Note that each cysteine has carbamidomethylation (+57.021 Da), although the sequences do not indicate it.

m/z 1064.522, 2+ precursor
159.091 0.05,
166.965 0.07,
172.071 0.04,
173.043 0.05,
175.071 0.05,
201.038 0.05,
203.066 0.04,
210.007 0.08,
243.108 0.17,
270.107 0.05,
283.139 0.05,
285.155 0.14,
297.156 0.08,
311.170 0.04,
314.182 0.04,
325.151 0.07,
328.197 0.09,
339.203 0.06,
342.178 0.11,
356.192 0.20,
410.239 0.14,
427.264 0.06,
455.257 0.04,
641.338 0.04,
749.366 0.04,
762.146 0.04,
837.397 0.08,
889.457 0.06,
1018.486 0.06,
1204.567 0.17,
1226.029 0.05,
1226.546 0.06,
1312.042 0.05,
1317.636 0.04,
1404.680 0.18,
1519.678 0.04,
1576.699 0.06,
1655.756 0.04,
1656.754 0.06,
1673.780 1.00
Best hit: IGNAVPGDSIGEEFTGYVFR
Conf.: 0.99
Lower-ranked matches: n/a
Formula: C96H142N24O31 | Calculated monoisotopic mass: 2127.0273 Da | Share of listed intensity explained: 73% | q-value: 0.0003 | Protein: 40S ribosomal protein S6 (PF3D7_1342000, Q8IDR9) | Position in protein: 32-51 | Measured neutral mass: 2127.029 Da | Residues the ladder does not order: I1-N3, G11-E12, F14-T15, G16-R20
Assigned peaks:
159.091 0.05 ?,
166.965 0.07 ?,
172.071 0.04 internal-GN,
173.043 0.05 ?,
175.071 0.05 internal-DS-CO,
201.038 0.05 ?,
203.066 0.04 internal-DS,
210.007 0.08 ?,
243.108 0.17 internal-GNA,
270.107 0.05 internal-PGD,
283.139 0.05 ?,
285.155 0.14 b(3),
297.156 0.08 ?,
311.170 0.04 ?,
314.182 0.04 ?,
325.151 0.07 ?,
328.197 0.09 a(4),
339.203 0.06 ?,
342.178 0.11 internal-GNAV,
356.192 0.20 b(4),
410.239 0.14 ?,
427.264 0.06 a(5),
455.257 0.04 b(5),
641.338 0.04 y(5),
749.366 0.04 ?,
762.146 0.04 ?,
837.397 0.08 y(15)²⁺,
889.457 0.06 y(7),
1018.486 0.06 y(8),
1204.567 0.17 y(10),
1226.029 0.05 ?,
1226.546 0.06 ?,
1312.042 0.05 ?,
1317.636 0.04 y(11),
1404.680 0.18 y(12),
1519.678 0.04 y(13),
1576.699 0.06 y(14),
1655.756 0.04 y(15)-H2O,
1656.754 0.06 y(15)-NH3,
1673.780 1.00 y(15)

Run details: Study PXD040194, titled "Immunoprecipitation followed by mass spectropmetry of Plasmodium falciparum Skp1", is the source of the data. The sample material stems from Plasmodium falciparum 3D7. Digestion: trypsin. These are HCD spectra acquired on Q Exactive HF.